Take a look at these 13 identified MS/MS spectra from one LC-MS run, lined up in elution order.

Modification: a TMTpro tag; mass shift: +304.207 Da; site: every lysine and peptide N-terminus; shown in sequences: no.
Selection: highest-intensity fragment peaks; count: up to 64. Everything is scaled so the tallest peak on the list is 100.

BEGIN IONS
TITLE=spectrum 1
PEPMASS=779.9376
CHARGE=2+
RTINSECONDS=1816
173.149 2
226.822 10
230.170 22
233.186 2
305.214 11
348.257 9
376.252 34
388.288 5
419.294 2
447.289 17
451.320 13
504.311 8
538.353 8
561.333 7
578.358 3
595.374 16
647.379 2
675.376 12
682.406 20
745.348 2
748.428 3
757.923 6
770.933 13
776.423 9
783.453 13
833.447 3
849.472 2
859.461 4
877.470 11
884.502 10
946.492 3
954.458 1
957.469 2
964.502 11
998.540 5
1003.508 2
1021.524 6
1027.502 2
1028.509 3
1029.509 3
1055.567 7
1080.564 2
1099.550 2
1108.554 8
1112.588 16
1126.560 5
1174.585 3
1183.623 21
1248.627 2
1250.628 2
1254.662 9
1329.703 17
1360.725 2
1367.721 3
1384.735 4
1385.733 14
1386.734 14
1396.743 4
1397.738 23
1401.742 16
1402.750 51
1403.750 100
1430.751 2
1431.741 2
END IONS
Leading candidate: AAGGNTTSGSK
Confidence: confident, 99%
Observed mass: 1557.861 Da
Peak annotations:
305.21  intact tag
348.26  a1
376.25  b1
419.29  a2
447.29  b2
451.32  y1
504.31  b3
538.35  y2
561.33  b4
595.37  y3
647.38  a5
675.38  b5
682.41  y4
748.43  a6
770.93  prec-H2O^2
776.42  b6
783.45  y5
849.47  a7
859.46  b7-H2O
877.47  b7
884.50  y6
946.49  b8-H2O
964.50  b8
998.54  y7
1003.51  b9-H2O
1021.52  b9
1055.57  y8
1080.56  a10
1108.55  b10
1112.59  y9
1183.62  y10

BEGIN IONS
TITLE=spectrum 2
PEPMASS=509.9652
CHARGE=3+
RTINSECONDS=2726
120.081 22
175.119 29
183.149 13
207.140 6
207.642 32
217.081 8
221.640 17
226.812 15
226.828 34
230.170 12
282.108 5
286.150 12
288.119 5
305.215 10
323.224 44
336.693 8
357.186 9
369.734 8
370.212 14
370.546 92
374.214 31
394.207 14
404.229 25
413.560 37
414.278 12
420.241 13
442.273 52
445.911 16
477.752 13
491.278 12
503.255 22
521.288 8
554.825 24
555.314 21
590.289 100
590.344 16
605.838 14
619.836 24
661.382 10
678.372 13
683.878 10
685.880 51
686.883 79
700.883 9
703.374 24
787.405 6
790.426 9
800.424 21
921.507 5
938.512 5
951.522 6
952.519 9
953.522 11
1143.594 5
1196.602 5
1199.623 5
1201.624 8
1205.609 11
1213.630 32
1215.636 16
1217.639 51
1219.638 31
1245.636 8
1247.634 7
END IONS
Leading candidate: DAVAEMKR
Confidence: probable, 90%
Observed mass: 1526.874 Da
Peak annotations:
175.12  y1
305.22  intact tag
369.73  y3^2
420.24  b1
491.28  b2
554.83  y7^2
590.34  b3
661.38  b4
790.43  b5
921.51  y5-NH3

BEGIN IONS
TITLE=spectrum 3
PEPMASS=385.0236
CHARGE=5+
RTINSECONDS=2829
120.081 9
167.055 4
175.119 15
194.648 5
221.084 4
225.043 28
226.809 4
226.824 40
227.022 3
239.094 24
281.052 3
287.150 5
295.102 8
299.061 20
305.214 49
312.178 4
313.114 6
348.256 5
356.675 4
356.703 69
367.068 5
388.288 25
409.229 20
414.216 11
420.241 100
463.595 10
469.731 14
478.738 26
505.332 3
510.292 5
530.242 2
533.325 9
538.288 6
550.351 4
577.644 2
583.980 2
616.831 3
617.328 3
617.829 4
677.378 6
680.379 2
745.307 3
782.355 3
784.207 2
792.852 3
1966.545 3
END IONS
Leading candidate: DIKEDFRPHR
Confidence: confident, 99%
Observed mass: 1920.082 Da
Peak annotations:
120.08  Imm-F
175.12  y1
305.21  intact tag
312.18  y2
356.70  y5^2
409.23  y3
414.22  y6^2
420.24  b1
463.60  y8^3
469.73  y7-H2O^2
478.74  y7^2
505.33  a2
533.33  b2
538.29  int. FRPH
677.38  int. KED

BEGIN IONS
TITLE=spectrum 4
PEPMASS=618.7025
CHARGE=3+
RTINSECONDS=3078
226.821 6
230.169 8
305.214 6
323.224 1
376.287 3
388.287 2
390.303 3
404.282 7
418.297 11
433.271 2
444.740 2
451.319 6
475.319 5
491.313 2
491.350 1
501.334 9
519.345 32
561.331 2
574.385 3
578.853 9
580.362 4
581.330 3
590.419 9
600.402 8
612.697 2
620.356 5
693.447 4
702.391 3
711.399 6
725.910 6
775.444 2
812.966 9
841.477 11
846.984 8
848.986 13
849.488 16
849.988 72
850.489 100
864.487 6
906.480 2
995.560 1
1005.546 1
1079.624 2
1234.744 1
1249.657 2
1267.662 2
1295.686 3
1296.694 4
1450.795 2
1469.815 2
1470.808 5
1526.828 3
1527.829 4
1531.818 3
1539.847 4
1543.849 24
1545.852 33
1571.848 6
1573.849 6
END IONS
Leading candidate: VSEGQTVRLEK
Confidence: probable, 90%
Observed mass: 1853.086 Da
Peak annotations:
305.21  intact tag
376.29  a1
404.28  b1
451.32  y1
491.31  b2
580.36  y2
581.33  b8^2
612.70  prec-H2O^3
620.36  b3
693.45  y3
702.39  b10^2
725.91  y10^2
906.48  b6
1005.55  b7
1234.74  y8

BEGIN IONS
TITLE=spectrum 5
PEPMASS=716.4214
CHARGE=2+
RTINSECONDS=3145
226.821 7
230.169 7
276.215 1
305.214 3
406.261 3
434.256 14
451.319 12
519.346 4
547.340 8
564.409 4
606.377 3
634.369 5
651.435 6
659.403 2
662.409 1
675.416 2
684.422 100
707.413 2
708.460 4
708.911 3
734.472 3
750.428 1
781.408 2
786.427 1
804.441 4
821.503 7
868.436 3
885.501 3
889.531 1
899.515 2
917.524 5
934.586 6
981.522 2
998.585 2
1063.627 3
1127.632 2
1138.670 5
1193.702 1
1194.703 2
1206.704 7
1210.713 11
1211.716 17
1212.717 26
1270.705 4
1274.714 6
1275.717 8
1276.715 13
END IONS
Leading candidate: EISM[Oxidation]SIK
Confidence: confident, 99%
Observed mass: 1430.828 Da
Peak annotations:
305.21  intact tag
406.26  a1
434.26  b1
451.32  y1
519.35  a2
547.34  b2
606.38  a3
634.37  b3
651.44  y3
684.42  prec-CH4SO^2
707.41  prec-H2O^2
734.47  y4-CH4SO
781.41  b4
804.44  b5-CH4SO
821.50  y5-CH4SO
868.44  b5
885.50  y5
917.52  b6-CH4SO
934.59  y6-CH4SO
981.52  b6
998.59  y6

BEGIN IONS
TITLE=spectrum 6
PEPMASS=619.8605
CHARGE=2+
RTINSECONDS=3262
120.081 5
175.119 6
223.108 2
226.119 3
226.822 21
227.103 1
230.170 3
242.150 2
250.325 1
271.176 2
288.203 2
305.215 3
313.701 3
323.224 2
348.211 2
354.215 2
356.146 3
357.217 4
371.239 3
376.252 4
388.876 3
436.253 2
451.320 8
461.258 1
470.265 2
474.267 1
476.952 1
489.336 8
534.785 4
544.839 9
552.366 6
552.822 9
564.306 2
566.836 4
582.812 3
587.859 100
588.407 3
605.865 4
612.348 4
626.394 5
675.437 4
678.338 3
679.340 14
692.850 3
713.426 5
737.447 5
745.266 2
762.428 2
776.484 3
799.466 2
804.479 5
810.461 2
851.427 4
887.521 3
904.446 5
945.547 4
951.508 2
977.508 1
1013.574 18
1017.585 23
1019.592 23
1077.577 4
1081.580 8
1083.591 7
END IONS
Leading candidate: ALVSEM[Oxidation]LR
Confidence: probable, 90%
Observed mass: 1237.706 Da
Peak annotations:
175.12  y1
271.18  y2-NH3
288.20  y2
305.22  intact tag
371.24  y3-CH4SO
376.25  b1
489.34  b2
587.86  prec-CH4SO^2
588.41  b3
675.44  b4
776.48  a5
799.47  y7-CH4SO
804.48  b5
887.52  b6-CH4SO
951.51  b6

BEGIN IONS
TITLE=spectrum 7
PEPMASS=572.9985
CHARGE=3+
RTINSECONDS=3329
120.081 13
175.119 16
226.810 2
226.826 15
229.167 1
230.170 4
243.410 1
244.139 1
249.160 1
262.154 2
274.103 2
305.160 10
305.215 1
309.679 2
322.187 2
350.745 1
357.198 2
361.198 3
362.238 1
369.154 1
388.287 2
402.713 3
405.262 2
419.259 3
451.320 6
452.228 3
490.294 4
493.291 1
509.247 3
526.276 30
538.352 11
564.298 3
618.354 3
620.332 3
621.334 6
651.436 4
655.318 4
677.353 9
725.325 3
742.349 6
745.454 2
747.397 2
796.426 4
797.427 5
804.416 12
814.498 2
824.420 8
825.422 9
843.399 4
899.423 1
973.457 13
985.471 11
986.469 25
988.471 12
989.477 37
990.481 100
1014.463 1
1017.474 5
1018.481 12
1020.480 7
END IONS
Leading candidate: NAQEGVYLSK
Confidence: probable, 90%
Observed mass: 1715.974 Da
Peak annotations:
305.22  intact tag
419.26  b1
451.32  y1
490.29  b2
538.35  y2
618.35  b3
651.44  y3
747.40  b4
804.42  b5
814.50  y4

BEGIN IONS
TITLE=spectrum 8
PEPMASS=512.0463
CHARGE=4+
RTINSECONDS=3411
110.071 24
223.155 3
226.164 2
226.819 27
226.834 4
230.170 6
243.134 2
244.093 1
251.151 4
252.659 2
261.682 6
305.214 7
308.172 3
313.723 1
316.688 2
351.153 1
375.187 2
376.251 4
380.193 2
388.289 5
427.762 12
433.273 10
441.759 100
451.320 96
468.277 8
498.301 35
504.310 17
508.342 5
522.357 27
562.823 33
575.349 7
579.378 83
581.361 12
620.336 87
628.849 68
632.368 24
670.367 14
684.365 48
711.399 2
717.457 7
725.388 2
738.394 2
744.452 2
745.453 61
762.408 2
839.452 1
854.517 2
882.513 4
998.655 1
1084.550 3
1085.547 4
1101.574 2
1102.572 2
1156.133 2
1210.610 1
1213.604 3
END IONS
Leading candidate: AGAAGLHIEDQVGAK
Confidence: confident, 99%
Observed mass: 2044.156 Da
Peak annotations:
110.07  Imm-H
223.16  int. LH-CO
226.16  y1^2
243.13  int. IE
244.09  int. DQ
251.15  int. LH
261.68  y2^2
305.21  intact tag
308.17  int. GLH
376.25  b1
380.19  int. HIE
433.27  b2
441.76  b7^2
451.32  y1
498.30  b8^2
504.31  b3
522.36  y2
562.82  b9^2
575.35  b4
579.38  y3
620.34  b10^2
632.37  b5
684.37  b11^2
717.46  a6
725.39  b12-NH3^2
745.45  b6
762.41  b13^2
854.52  a7
882.51  b7

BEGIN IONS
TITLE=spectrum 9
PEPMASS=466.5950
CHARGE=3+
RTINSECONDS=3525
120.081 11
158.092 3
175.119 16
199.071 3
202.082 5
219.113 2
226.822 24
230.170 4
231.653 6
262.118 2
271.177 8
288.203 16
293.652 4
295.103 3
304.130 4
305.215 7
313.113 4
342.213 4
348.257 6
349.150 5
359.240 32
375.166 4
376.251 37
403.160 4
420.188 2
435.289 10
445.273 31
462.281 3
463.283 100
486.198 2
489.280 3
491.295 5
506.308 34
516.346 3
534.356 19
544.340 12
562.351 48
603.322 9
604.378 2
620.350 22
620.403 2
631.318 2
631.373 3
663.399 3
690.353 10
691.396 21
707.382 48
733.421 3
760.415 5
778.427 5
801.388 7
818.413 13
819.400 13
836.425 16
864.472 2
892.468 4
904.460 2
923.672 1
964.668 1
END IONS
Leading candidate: ASVESNFALR
Confidence: confident, 99%
Observed mass: 1396.763 Da
Peak annotations:
120.08  Imm-F
158.09  y1-NH3
175.12  y1
202.08  int. SN
219.11  int. FA
262.12  int. NF
271.18  y2-NH3
288.20  y2
305.22  intact tag
342.21  y3-NH3
348.26  a1
349.15  int. SNF
359.24  y3
376.25  b1
420.19  int. SNFA
435.29  a2
445.27  b2-H2O
463.28  b2
489.28  y4-NH3
506.31  y4
534.36  a3
544.34  b3-H2O
562.35  b3
603.32  y5-NH3
620.35  y5
663.40  a4
690.35  y6-NH3
691.40  b4
707.38  y6
760.42  b5-H2O
778.43  b5
818.41  y7-H2O
819.40  y7-NH3
836.43  y7
864.47  a6
892.47  b6

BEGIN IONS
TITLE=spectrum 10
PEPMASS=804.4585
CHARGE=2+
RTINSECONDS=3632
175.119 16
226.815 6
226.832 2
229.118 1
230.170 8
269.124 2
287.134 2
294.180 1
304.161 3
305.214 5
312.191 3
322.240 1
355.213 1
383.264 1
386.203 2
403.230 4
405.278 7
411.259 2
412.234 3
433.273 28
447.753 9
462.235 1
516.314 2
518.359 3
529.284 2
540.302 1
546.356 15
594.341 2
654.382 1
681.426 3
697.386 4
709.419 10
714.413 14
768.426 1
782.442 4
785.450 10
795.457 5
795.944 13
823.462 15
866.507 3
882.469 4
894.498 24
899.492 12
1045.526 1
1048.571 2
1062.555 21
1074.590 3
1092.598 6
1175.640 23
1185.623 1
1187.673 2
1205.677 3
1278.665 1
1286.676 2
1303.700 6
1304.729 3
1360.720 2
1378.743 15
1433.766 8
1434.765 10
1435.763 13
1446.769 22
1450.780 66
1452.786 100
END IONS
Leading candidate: QLYNAPTIVER
Confidence: confident, 99%
Observed mass: 1606.902 Da
Peak annotations:
175.12  y1
229.12  int. VE
287.13  y2-NH3
294.18  int. PTI-H2O
304.16  y2
305.21  intact tag
312.19  int. PTI
386.20  y3-NH3
403.23  y3
405.28  a1
411.26  int. PTIV
433.27  b1
462.24  int. LYNA
516.31  y4
518.36  a2
540.30  int. PTIVE
546.36  b2
681.43  a3
697.39  y6-NH3
709.42  b3
714.41  y6
768.43  y7-NH3
785.45  y7
795.46  prec-H2O^2
795.94  prec-NH3^2
823.46  b4
866.51  a5
882.47  y8-NH3
894.50  b5
899.49  y8
1045.53  y9-NH3
1062.56  y9
1074.59  b7-H2O
1092.60  b7
1175.64  y10
1187.67  b8-H2O
1205.68  b8

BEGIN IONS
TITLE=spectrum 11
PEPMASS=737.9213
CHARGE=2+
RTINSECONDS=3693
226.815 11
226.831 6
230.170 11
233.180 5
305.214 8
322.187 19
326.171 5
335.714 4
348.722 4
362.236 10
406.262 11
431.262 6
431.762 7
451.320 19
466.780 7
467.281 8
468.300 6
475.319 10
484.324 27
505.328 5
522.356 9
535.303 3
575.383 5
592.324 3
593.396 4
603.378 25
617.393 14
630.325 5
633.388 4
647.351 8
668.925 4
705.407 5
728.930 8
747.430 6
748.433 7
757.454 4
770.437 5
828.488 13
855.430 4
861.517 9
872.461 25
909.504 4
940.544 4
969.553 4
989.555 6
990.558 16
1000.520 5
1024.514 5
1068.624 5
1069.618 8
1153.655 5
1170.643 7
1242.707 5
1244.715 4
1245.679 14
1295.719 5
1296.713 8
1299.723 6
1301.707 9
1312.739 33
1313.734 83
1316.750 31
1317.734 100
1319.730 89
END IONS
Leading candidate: GLQPGAPVEFR
Confidence: confident, 99%
Observed mass: 1473.828 Da
Peak annotations:
305.21  intact tag
322.19  y2
362.24  b1
475.32  b2
575.38  a3
603.38  b3
630.33  y5-NH3
647.35  y5
757.45  b5
828.49  b6
855.43  y8-NH3
872.46  y8
1000.52  y9
1153.66  b9
Apparently also in the isolation window: TVQNLEPIVR (2+, m/z 736.94): y4 484.32, b2 505.33, b3 633.39, b4 747.43, b6 989.56

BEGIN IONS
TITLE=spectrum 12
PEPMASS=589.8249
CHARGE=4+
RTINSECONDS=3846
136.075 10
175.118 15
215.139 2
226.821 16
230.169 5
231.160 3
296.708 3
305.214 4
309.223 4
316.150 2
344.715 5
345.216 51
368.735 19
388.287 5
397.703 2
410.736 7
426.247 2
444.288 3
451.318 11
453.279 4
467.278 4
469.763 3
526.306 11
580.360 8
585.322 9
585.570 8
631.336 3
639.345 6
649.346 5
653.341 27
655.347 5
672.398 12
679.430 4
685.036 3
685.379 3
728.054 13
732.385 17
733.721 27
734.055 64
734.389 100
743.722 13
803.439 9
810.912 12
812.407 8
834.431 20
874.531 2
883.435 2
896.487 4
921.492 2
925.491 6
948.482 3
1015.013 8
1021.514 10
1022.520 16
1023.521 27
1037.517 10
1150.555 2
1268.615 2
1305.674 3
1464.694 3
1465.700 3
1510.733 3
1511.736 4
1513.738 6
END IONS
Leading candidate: RLDMLNEELSDKER
Confidence: confident, 99%
Observed mass: 2355.270 Da
Peak annotations:
175.12  y1
231.16  b1^2
305.21  intact tag
316.15  int. LSD
345.22  b3^2
368.74  y3^2
410.74  b4^2
426.25  y4^2
467.28  b5^2
469.76  y5^2
526.31  y6^2
585.32  prec-H2O^4
585.57  prec-NH3^4
653.34  b8^2
655.35  y8^2
672.40  b3-NH3
728.05  b13^3
803.44  b4-NH3
810.91  b11^2
834.43  y11^2
883.44  y12-NH3^2
921.49  y5-NH3
948.48  y13^2
1305.67  b8

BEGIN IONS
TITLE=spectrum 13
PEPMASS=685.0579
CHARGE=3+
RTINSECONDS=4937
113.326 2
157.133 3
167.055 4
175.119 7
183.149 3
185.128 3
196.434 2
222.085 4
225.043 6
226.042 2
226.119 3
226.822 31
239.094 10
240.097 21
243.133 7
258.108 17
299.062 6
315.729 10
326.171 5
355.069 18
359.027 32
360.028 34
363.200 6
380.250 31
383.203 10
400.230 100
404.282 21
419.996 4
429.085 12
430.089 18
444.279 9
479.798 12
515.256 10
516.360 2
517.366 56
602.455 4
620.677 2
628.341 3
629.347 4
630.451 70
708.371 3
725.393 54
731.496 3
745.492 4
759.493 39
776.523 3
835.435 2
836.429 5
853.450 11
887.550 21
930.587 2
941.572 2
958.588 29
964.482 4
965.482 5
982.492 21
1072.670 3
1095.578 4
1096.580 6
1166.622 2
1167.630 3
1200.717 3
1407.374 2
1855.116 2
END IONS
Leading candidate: VLIEQAIEQPLDPQR
Confidence: confident, 99%
Observed mass: 2052.152 Da
Peak annotations:
157.13  int. AI-CO
175.12  y1
185.13  int. AI
226.12  int. QP
240.10  int. EQ-H2O
243.13  int. IE
258.11  int. EQ
326.17  int. PLD
363.20  y6^2
383.20  y3-NH3
400.23  y3
404.28  b1
515.26  y4
517.37  b2
602.46  a3
628.34  y5
630.45  b3
708.37  y6-NH3
725.39  y6
731.50  a4
759.49  b4
835.44  y7-H2O
836.43  y7-NH3
853.45  y7
887.55  b5
930.59  a6
958.59  b6
964.48  y8-H2O
982.49  y8
1095.58  y9
1166.62  y10
1200.72  b8

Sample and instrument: The enzyme used for digestion was trypsin. Mass spectrometer used: Orbitrap Fusion Lumos.